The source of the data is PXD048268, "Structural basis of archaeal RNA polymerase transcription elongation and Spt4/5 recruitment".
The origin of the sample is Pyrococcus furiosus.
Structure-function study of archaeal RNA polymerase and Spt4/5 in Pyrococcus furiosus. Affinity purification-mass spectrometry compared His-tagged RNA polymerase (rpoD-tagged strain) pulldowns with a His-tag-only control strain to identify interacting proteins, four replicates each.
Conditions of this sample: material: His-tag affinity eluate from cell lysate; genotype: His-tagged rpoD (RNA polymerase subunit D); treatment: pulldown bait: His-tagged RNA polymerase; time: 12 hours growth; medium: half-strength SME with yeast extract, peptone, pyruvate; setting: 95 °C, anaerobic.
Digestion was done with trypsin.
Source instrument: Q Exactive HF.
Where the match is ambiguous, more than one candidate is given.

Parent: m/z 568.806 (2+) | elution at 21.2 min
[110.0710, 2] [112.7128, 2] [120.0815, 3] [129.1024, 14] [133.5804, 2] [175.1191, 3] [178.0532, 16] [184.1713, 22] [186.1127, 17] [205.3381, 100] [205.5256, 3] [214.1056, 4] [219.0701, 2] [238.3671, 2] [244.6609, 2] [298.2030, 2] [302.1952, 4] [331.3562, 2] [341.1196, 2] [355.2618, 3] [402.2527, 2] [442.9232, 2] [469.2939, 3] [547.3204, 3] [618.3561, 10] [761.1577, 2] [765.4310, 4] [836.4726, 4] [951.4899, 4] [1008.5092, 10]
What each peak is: F immonium 120.0815, y1 175.1191, y5 547.3204, y6 618.3561, y7 765.4310, y8 836.4726, y9 951.4899, y10 1008.5092
Peptide: KGDAFAAVTTR
Posterior probability: 99%
PTMs: none
Formula: C49H81N15O16
Calculated mass: 1135.5986 Da
Cleavages seen: 7 of 10
From protein: DUF2118 domain-containing protein (PF1201, Q8U1K5)
Position in protein: 119-129
Observed mass: 1135.597 Da
Order not shown by the fragments: A7-T10